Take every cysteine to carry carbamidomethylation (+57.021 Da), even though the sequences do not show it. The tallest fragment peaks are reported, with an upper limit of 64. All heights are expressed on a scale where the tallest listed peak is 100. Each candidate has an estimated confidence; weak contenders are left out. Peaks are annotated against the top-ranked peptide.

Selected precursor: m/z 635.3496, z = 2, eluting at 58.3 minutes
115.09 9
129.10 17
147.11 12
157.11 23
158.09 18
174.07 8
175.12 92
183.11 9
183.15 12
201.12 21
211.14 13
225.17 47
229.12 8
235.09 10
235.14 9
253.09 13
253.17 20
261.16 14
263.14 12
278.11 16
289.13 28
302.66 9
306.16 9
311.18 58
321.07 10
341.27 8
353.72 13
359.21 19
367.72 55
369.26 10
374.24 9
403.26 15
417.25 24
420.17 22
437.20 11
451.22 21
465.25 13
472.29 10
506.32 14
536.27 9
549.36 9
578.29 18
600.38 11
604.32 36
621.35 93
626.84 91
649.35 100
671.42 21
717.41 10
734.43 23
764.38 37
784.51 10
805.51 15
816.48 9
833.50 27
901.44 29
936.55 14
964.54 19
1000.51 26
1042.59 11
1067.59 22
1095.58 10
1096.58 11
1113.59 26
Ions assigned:
ion	m/z
y1 +R	175.12
y2 +M	306.16
y3 +M	437.20
y4 +V	536.27
y5 +L	649.35
y6 +D	764.38
y7 +H	901.44
y7 2+	451.22
y8 +V	1000.51
y9 +L	1113.59
b3 +RLV	369.26
b4 +H	506.32
b5 +D	621.35
b5 2+	311.18
b6 +L	734.43
b6 2+	367.72
b7 +V	833.50
b7 2+	417.25
b8 +M	964.54
b9 +M	1095.58
y1-H2O	157.11
y1-NH3	158.09
y2-NH3	289.13
y3-NH3	420.17
b2-NH3	253.17
b5-NH3	604.32
b5-NH3 2+	302.66
b6-NH3	717.41
b6-NH3 2+	359.21
b7-NH3	816.48
a3	341.27
a7	805.51
a8	936.55
a9	1067.59
prec-NH3 2+	626.84
int(DL-CO)	201.12
int(DL)	229.12
int(HD)	253.09
int(LVHD)	465.25
b9 13C	1096.58
Best candidate: RLVHDLVMMR [0.99]
Elemental formula: C54H96N18O13S2
Theoretical neutral mass: 1268.6846 Da
Precursor mass error: +0.1 ppm
Intensity explained: 77%
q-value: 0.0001
Organism: Fusobacterium nucleatum
Order not shown by the fragments: none

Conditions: The specimen is from Fusobacterium nucleatum subsp. nucleatum ATCC 23726. Recorded for this sample: strain: ATCC 23726; material: cells; genome: NZ_CP028109.1. Proteolysis: trypsin. Fragmentation was carried out by HCD, with Orbitrap Fusion as the instrument.